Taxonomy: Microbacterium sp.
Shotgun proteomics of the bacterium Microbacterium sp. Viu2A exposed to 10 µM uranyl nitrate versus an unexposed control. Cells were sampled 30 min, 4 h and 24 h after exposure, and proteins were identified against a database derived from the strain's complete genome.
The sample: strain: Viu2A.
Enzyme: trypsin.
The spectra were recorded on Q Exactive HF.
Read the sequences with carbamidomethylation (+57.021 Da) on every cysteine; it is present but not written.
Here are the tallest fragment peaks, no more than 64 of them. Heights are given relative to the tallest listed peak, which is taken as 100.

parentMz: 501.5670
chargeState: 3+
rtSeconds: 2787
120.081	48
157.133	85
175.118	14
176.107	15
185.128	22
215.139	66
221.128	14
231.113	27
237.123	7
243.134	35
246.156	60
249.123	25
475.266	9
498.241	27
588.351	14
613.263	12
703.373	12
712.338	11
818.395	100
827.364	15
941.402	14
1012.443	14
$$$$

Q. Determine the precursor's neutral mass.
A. (m/z − 1.00728) × 3 = 1501.679 Da.

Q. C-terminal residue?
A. Arginine (R).

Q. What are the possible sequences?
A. LEFTANDVDHDAR
Assignment confidence: near certain

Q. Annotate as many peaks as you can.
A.
120.081	immonium F
175.118	y1+
215.139	a2+
221.128	FT-CO internal
231.113	FT-H2O internal
243.134	b2+
246.156	y2+
249.123	FT internal
498.241	y4+
613.263	y5+
712.338	y6+
827.364	y7+
941.402	y8+
1012.443	y9+